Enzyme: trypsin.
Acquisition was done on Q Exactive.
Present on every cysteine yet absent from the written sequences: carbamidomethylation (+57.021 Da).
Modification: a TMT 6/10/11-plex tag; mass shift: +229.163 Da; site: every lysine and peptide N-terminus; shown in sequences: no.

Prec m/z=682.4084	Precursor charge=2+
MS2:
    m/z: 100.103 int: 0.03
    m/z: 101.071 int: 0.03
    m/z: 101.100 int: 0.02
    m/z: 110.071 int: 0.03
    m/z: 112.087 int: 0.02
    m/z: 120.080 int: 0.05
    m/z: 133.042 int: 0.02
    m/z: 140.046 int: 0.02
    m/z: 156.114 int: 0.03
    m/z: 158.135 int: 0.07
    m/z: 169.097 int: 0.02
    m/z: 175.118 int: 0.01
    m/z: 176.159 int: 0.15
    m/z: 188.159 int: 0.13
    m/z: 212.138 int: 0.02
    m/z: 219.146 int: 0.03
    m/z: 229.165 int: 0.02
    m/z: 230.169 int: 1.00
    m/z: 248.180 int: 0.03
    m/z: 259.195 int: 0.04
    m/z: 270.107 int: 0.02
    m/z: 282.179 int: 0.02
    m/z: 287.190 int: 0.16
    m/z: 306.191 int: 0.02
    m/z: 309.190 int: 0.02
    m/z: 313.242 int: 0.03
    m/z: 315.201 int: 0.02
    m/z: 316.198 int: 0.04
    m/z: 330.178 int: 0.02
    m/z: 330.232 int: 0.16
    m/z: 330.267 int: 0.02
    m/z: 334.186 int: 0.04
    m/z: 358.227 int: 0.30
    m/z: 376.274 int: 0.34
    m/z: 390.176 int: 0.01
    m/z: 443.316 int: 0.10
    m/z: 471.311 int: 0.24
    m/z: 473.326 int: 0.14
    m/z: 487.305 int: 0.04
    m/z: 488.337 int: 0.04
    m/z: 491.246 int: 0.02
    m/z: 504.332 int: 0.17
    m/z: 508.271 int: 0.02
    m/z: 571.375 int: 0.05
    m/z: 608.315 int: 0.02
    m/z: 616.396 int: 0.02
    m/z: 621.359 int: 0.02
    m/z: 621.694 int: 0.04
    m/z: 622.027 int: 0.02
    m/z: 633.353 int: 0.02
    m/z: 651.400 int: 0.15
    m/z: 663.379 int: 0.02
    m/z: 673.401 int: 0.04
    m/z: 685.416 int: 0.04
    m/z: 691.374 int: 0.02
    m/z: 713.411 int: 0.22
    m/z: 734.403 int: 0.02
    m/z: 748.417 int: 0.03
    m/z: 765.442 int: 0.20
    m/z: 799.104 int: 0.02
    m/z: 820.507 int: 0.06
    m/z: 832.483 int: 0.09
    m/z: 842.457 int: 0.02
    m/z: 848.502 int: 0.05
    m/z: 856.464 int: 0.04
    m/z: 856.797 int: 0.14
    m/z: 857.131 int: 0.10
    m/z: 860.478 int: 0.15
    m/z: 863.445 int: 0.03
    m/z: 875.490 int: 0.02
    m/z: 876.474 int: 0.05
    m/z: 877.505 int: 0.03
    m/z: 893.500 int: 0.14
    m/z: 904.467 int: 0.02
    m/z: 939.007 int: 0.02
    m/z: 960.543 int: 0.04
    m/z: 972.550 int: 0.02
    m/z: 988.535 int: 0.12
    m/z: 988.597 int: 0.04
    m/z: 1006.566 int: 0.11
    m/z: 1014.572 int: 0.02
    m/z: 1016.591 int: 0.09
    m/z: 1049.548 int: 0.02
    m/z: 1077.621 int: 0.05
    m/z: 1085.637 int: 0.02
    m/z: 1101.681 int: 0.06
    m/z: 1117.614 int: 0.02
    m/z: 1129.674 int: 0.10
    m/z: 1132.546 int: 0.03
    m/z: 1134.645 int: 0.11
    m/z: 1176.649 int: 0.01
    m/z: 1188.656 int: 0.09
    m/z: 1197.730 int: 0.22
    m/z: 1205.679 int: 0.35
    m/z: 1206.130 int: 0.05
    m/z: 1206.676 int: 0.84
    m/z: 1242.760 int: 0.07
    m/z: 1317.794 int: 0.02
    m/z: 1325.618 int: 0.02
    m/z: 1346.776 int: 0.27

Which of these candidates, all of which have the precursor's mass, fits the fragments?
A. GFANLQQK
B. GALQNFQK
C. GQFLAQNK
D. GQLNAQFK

Best fit: B
Matched fragment ions of the b and y series: 6 for A, 12 for B, 4 for C and 6 for D.

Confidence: 0.99
Ions assigned: {"101.07": "imm Q", "120.08": "imm F", "230.17": "whole tag", "259.20": "a1", "287.19": "b1", "330.23": "a2", "358.23": "b2", "376.27": "y1", "390.18": "int(QNF)", "443.32": "a3", "471.31": "b3", "487.31": "y2-NH3", "504.33": "y2", "651.40": "y3", "673.40": "p-H2O²⁺", "685.42": "a5", "713.41": "b5", "748.42": "y4-NH3", "765.44": "y4", "832.48": "a6", "860.48": "b6", "876.47": "y5-NH3", "893.50": "y5", "960.54": "a7", "988.54": "b7", "1077.62": "y7"}